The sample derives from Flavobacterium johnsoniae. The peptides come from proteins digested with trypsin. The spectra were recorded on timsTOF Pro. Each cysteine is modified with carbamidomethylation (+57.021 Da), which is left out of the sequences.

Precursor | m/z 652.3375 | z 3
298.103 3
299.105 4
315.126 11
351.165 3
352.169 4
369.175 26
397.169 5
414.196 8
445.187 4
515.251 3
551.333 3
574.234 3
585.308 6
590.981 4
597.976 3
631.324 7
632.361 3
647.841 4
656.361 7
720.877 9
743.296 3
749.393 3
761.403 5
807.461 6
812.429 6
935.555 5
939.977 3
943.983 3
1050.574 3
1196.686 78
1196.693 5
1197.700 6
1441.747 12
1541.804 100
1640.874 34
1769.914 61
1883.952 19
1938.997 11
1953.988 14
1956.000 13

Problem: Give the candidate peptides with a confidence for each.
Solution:
1. ANEVTEDPPKIEELKDK, probability 99%

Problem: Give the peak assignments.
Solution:
- 1541.804: y13
- 1196.686: y10
- 1769.914: y15
- 1640.874: y14
- 1883.952: y16
- 315.126: b3
- 720.877: y12²⁺
- 414.196: b4
- 656.361: y11²⁺
- 812.429: y14-NH3²⁺
- 1197.700: y10 iso1
- 761.403: y6
- 397.169: b4-NH3
- 647.841: y11-NH3²⁺
- 298.103: b3-NH3
- 515.251: b5
- 632.361: y5

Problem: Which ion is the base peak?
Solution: The peak at m/z 1541.804 is assigned to y13, which represents the last 13 residues (TEDPPKIEELKDK), charge 1+.

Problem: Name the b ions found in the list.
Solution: b3, b4 and b5.

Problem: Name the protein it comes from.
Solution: Outer membrane transport energization protein TonB (SAMN05444388_11110, A0A1M5T6L6), residues 113 to 129; number of other genes with the same peptide: 3.